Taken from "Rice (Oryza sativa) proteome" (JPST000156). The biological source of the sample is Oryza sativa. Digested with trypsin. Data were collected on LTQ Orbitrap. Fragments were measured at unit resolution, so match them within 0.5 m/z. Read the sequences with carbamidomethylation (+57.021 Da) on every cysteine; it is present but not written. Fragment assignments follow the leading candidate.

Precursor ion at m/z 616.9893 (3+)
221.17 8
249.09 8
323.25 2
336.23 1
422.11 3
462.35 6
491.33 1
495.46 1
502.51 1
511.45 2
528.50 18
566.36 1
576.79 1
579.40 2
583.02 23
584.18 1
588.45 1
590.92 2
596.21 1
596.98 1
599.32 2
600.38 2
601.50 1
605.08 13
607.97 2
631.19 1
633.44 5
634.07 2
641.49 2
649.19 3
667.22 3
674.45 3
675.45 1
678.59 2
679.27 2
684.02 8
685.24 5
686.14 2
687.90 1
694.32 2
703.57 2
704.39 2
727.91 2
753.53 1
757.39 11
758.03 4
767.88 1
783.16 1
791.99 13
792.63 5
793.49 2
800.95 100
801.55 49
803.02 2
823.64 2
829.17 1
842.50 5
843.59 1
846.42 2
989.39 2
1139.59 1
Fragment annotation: 462.35 y4, 674.45 y6 +PD, 842.50 y8 +PA, 583.02 y11++ +PPK, 633.44 y12++ +T, 684.02 y13++ +T, 757.39 y14++ +F, 800.95 y15++ +S, 249.09 b2 +TF, 791.99 y15-H2O++, 528.50 y15-H2O+++, 221.17 a2, 675.45 y6 isotope, 843.59 y8 isotope
Peptide call: TFSFTTPPKPAPDAPFK (0.99)
Calculated monoisotopic mass: 1847.9458 Da
Precursor error: +0.2 ppm
Intensity explained: 59%
Backbone bonds with an ion: 8 of 16
Taxon: Oryza sativa
Measured neutral mass: 1847.946 Da